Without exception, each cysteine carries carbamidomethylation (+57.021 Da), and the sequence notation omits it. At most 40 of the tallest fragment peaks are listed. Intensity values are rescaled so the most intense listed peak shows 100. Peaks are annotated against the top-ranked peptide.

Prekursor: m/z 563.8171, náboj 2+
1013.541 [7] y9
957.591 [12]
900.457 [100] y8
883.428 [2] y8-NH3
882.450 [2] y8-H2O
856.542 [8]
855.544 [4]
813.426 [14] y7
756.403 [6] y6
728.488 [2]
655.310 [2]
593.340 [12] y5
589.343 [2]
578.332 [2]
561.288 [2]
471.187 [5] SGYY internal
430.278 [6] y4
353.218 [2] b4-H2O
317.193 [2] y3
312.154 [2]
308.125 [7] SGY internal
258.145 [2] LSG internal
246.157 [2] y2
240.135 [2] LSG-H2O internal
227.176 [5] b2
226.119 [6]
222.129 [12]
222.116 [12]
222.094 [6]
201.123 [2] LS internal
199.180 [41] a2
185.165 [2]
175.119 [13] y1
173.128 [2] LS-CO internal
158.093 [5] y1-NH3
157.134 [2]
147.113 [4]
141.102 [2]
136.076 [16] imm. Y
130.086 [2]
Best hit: ILSGYYLAAR (prob. 0.99)
Modifications: none; Elemental formula: C53H83N13O14; Monoisotopic mass: 1125.6182 Da; Intensity explained: 76%; Species: Cajanus cajan

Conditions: The sample was sourced from Cajanus cajan. The sample: material: leaf. The protease here was trypsin. What were the spectra measured on? Q Exactive HF.